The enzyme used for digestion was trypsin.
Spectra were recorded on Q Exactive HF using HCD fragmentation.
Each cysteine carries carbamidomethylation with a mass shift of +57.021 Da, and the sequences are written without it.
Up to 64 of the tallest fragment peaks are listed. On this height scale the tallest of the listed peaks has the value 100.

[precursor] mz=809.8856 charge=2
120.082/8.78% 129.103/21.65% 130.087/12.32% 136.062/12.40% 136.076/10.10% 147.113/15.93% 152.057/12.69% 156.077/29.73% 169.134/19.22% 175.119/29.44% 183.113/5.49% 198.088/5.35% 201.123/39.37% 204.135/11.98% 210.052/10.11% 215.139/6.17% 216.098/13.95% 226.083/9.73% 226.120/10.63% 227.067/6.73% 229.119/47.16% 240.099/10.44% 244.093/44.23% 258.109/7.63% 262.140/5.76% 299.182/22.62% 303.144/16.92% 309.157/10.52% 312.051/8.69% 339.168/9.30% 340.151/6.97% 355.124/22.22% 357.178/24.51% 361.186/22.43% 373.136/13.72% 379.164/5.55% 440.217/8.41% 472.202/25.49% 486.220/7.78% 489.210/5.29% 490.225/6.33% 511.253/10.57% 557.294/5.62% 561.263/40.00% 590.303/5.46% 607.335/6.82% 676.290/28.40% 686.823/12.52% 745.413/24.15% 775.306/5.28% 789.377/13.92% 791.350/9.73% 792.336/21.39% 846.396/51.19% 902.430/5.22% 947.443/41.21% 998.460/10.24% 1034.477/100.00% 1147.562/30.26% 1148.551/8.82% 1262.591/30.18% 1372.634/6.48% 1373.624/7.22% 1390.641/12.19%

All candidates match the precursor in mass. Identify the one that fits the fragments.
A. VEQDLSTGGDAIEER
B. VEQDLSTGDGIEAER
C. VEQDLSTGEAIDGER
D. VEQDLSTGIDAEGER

D = VEQDLSTGIDAEGER. Matching the b and y ions to the spectrum gives 11 for A, 11 for B, 12 for C and 15 for D.

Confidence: secure
Peaks accounted for: y1 at 175.119, y3 at 361.186, y4 at 490.225, y5 at 561.263, y6 at 676.290, y7 at 789.377, y8 at 846.396, y9 at 947.443, y10 at 1034.477, y11 at 1147.562, y12 at 1262.591, y13 at 1390.641, b2 at 229.119, b3 at 357.178, b4 at 472.202, y13-H2O at 1372.634, y13-NH3 at 1373.624, y13-H2O²⁺ at 686.823, b3-H2O at 339.168, b3-NH3 at 340.151, a2 at 201.123, int. QD-CO at 216.098, int. EQ-H2O at 240.099, int. QD at 244.093, int. EQ at 258.109, int. EQD-H2O at 355.124, int. EQD at 373.136, int. EQDL at 486.220